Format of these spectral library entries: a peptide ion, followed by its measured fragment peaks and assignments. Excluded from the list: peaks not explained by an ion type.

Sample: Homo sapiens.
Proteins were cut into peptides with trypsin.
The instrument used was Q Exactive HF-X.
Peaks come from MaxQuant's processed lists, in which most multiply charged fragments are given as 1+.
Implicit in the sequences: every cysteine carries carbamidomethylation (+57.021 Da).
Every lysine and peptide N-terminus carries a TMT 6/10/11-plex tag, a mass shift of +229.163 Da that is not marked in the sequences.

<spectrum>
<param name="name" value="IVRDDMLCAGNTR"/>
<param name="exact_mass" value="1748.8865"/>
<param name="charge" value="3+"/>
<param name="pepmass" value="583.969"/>
<mzs>104.053 112.087 133.043 158.092 175.119 230.170 447.230 518.268 678.298 713.450 791.383 811.450 828.477 922.422 942.492 959.516 1072.601 1204.637 1232.633 1360.690 1474.730 1749.891</mzs>
<intensities>12.1 15.0 21.5 23.3 97.8 74.1 14.1 14.9 30.6 23.1 15.7 30.9 88.7 31.2 12.7 11.1 13.4 13.0 13.3 14.7 16.6 100.0</intensities>
<ann>"imm(M)" "imm(R-17)" "imm(C(cam))" "y1-17" "y1" "whole tag" "y4" "y5" "y6" "b4" "y7" "b5-17" "b5" "y8" "b6-17" "b6" "b7" "a8" "b8" "b10" "b11" "prec"</ann>
</spectrum>
Confidence: confident